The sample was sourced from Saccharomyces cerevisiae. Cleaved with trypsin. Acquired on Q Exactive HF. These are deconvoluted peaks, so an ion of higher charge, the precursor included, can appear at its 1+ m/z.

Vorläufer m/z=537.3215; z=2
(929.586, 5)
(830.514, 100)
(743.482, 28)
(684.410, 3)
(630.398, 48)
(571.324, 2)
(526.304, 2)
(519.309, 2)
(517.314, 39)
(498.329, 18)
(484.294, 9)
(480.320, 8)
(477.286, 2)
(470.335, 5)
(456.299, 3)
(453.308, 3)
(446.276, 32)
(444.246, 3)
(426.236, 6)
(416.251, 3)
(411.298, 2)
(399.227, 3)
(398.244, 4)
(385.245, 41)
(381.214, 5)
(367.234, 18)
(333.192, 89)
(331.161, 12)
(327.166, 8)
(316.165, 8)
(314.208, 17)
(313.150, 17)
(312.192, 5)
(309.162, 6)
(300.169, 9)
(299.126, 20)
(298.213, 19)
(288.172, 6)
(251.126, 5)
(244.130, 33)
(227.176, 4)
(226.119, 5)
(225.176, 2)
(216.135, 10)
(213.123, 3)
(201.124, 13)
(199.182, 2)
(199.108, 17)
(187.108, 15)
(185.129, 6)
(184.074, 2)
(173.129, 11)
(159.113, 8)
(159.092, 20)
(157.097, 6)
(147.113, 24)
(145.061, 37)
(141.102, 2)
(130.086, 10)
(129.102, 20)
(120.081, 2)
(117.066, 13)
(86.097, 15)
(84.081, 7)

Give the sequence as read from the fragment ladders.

Precursor neutral mass is 1072.628 Da (m/z 537.3215, charge state 2+).

With water plus a proton (19.018) as the starting point, the y ladder from the C-terminus reads:
y1 147.113: +128.095 = K
y2 333.192: +186.079 = W
y3 446.276: +113.084 = L/I
y4 517.314: +71.038 = A
y5 630.398: +113.084 = L/I
y6 743.482: +113.084 = L/I
y7 830.514: +87.032 = S
y8 929.586: +99.072 = V
Remaining mass between the last y ion and MH+: 144.05 = a gap (could be G + S, in either order)

b series (read from the N-terminus; start 1.007, a proton):
b2 145.061: +144.054 = a gap (could be G + S, in either order)
b3 244.130: +99.069 = V
b4 331.161: +87.031 = S
b5 444.246: +113.085 = L/I

From these steps alone: <144.054>VSLLALWK. L = Leu or Ile.

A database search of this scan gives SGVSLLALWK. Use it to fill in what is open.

The gap of 144.054 is SG, calculated 144.053.
Whole peptide: calculated 1072.628 Da, measured 1072.628.

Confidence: 0.99
Interpreted peaks: [(830.514, "y7"), (333.192, "y2"), (630.398, "y5"), (385.245, "internal SLLA"), (517.314, "y4"), (145.061, "b2"), (244.130, "b3"), (446.276, "y3"), (743.482, "y6"), (147.113, "y1"), (159.092, "imm(W)"), (129.102, "y1-H2O"), (298.213, "internal LLA"), (313.150, "b4-H2O"), (314.208, "internal SLL"), (86.097, "imm(L/I)"), (187.108, "internal VS"), (117.066, "a2"), (201.124, "internal SL"), (331.161, "b4"), (173.129, "internal SL-CO"), (130.086, "y1-NH3"), (216.135, "a3"), (300.169, "internal LW"), (484.294, "internal LALW"), (159.113, "internal VS-CO"), (316.165, "y2-NH3"), (84.081, "imm(K-NH3)"), (185.129, "internal LA"), (426.236, "b5-H2O"), (157.097, "internal GV"), (226.119, "b3-H2O"), (929.586, "y8"), (227.176, "internal LL"), (444.246, "b5"), (416.251, "a5"), (199.182, "internal LL-CO"), (411.298, "internal LLAL")]